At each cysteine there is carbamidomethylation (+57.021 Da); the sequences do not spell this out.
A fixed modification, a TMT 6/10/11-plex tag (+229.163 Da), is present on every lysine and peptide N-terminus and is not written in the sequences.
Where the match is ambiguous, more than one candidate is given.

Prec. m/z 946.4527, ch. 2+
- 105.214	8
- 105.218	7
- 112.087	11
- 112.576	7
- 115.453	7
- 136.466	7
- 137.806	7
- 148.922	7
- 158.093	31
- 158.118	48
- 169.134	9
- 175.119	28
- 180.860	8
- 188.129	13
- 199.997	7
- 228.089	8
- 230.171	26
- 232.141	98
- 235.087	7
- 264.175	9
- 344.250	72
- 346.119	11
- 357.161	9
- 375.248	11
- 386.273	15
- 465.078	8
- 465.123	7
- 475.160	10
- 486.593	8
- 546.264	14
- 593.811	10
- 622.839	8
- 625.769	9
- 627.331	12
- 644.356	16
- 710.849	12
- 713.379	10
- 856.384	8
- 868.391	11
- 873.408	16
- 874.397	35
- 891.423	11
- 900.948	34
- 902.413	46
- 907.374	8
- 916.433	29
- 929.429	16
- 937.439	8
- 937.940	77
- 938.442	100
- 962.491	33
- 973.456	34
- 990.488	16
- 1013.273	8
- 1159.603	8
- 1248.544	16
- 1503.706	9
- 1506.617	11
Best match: REECSVPVCGQEGR (99%)
Modified residues: only the fixed ones | Elemental formula: C72[13C]4H127N24[15N]O27S2 | Theoretical neutral mass: 1890.8879 Da | Intensity explained: 62% | Order not fixed by the main ion series: C4-S5, P7-V8, G10-E12
Identified fragments: R-NH3 immonium (112.087) | y1-NH3 (158.093) | y1 (175.119) | cleaved tag (230.171) | y2 (232.141) | internal-CGQ (346.119) | internal-PVC (357.161) | b1 (386.273) | internal-CGQE (475.160) | y5 (546.264) | b8²⁺ (593.811) | b3-NH3 (627.331) | b3 (644.356) | b5-H2O (873.408) | b5-NH3 (874.397) | b5 (891.423) | y8 (902.413) | p-H2O²⁺ (937.439) | p-NH3²⁺ (937.940) | p-NH3²⁺ iso1 (938.442) | a6 (962.491) | b6-NH3 (973.456) | b6 (990.488) | y11 (1248.544) | y13 (1506.617)

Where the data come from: Source species: Mus musculus. Experimental condition: strain: C57BL/6 background; material: tibialis anterior muscle; health: mixed: healthy and Duchenne muscular dystrophy models; time: 80 weeks of age; multiplexed genotypes: wild type, mdx, mdx52 (3 mice each); fraction: IEF fraction 61. Peptides were generated by digestion with trypsin. Acquisition: HCD on Q Exactive.